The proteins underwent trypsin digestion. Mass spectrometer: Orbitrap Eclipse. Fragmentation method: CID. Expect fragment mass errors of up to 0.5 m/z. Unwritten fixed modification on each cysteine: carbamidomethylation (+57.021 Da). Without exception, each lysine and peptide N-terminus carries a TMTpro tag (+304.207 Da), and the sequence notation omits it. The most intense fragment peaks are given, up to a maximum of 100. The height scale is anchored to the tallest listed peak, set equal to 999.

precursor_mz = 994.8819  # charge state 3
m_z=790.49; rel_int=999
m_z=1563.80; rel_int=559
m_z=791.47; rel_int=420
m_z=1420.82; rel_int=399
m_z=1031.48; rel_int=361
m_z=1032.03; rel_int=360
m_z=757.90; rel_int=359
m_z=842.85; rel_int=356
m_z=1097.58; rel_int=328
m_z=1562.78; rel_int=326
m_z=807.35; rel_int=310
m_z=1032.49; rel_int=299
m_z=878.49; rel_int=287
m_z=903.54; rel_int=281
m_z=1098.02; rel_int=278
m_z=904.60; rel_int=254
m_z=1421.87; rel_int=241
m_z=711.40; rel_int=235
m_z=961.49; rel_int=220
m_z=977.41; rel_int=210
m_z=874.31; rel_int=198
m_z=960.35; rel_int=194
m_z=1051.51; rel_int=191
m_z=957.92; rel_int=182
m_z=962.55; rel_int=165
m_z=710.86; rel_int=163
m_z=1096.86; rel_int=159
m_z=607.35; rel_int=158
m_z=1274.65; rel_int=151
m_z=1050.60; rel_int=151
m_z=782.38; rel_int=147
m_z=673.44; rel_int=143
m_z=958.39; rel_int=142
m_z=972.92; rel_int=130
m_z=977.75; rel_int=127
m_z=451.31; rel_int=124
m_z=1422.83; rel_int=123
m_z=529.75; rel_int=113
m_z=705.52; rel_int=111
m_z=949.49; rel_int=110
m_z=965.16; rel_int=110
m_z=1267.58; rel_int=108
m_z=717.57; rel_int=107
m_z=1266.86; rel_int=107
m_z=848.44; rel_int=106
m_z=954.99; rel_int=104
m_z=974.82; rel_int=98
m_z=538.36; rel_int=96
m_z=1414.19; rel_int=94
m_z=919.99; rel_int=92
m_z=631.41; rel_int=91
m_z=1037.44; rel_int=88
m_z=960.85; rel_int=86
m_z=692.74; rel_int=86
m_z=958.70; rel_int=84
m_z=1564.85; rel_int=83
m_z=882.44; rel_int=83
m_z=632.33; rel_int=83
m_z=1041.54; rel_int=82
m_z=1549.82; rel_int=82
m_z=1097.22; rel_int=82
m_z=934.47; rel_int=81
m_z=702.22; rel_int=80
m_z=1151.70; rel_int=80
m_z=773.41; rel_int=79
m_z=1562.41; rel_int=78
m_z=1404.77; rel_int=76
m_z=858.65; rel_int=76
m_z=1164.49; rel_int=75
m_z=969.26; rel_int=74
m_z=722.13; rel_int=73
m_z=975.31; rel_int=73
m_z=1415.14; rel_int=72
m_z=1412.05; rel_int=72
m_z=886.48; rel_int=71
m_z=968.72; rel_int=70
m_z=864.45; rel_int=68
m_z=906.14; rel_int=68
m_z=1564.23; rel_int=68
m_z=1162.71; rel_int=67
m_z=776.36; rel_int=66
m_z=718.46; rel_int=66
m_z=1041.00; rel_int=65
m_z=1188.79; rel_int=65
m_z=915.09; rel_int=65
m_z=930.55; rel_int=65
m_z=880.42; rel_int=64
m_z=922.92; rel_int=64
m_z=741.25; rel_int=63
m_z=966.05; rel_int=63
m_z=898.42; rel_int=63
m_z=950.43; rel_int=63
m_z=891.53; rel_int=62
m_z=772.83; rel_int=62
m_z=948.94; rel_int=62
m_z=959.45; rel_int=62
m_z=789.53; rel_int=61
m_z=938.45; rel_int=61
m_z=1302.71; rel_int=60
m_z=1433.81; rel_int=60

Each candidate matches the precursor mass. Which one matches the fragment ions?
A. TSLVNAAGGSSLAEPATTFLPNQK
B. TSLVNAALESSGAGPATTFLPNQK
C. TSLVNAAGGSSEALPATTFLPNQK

A, that is, TSLVNAAGGSSLAEPATTFLPNQK.

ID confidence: 99%
Peak annotations:
451.31 → y1+
790.49 → y4+
903.54 → y5+
1050.60 → y6+
1151.70 → y7+
1420.82 → y10+
710.86 → y10++
1549.82 → y11+
954.99 → y15++
705.52 → b4+
961.49 → b7+
1162.71 → b10+
1433.81 → b13+
717.57 → b13++
1562.78 → b14+
782.38 → b14++
1097.58 → b20++
1266.86 → b23++
886.48 → y5-NH3+
1031.48 → b19-H2O++
791.47 → y4+ iso1
962.55 → b7+ iso1
1421.87 → y10+ iso1